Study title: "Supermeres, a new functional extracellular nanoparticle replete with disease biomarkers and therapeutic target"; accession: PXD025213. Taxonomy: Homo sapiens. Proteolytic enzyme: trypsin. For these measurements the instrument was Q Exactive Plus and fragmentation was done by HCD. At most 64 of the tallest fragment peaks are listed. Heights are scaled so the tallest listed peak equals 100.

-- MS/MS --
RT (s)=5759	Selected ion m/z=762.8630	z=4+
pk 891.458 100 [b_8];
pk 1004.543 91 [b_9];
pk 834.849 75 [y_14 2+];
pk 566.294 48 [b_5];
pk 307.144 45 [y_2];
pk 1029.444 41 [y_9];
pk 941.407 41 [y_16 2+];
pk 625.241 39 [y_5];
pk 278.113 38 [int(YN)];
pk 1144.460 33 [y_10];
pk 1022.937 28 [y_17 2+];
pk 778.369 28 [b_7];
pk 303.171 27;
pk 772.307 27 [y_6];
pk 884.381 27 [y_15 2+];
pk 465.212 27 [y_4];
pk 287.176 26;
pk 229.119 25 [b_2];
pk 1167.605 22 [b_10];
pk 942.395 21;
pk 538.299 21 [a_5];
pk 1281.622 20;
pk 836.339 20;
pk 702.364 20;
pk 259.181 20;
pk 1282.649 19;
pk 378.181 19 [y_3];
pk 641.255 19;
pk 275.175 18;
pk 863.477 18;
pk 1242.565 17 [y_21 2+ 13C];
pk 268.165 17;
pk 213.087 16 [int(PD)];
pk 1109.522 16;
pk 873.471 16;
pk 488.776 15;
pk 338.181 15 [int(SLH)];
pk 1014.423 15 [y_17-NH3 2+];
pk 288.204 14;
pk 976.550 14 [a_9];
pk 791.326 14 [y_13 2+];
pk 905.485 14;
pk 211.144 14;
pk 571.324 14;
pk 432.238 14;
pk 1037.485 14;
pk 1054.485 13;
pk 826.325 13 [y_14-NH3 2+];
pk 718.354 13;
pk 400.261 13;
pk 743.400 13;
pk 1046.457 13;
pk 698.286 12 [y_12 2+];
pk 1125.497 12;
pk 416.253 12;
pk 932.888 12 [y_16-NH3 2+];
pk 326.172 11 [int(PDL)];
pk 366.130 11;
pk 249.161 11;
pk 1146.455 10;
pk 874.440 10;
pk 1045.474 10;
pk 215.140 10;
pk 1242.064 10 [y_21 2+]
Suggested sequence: LDSLHPDLIYNVSWNHN[+0.9840]GSLFC[+57.0215]SAC[+57.0215]K
P(correct): 0.95
Other contenders: n/a
Formula: C134H198N36O42S2 | Monoisotopic mass: 3047.3906 Da | Error: +10.6 ppm | Share of listed intensity explained: 64% | Bonds covered: 17 of 25 | Residues the ladder does not order: L1-D2, S3-H5, P6-D7, N15-H16, G18-L20, C25-K26